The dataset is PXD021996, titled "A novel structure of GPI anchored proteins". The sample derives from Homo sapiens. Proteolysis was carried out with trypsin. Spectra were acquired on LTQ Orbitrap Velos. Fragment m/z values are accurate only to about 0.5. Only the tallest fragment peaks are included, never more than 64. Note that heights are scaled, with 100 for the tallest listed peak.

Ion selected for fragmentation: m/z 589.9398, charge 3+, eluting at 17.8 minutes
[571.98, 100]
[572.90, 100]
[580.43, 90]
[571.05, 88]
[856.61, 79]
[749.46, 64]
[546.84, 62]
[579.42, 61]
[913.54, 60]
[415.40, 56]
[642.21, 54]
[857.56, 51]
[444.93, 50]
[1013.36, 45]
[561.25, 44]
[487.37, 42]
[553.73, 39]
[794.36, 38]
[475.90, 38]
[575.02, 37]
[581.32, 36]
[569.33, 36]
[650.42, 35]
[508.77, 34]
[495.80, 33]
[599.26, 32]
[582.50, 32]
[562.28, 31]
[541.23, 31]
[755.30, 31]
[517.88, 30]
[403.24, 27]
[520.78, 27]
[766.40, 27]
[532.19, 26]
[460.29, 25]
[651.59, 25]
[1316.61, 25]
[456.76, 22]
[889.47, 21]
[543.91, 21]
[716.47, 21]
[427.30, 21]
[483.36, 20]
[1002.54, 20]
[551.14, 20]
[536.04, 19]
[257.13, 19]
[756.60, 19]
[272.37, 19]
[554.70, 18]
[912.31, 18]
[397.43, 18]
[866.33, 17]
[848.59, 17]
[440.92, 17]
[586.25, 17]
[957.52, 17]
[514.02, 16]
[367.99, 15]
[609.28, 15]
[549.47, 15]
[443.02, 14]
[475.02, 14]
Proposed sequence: LRENELTYYC(+47.98)C(+57.02)KK 0.80
Observed mass: 1766.798 Da
Peaks accounted for: b4++ or y2-H2O 257.13; y6++ 456.76; y4 586.25; b5 642.21; y5 749.46; b6 755.30; b7 856.61; b7 13C 857.56; y6 912.31; y7 1013.36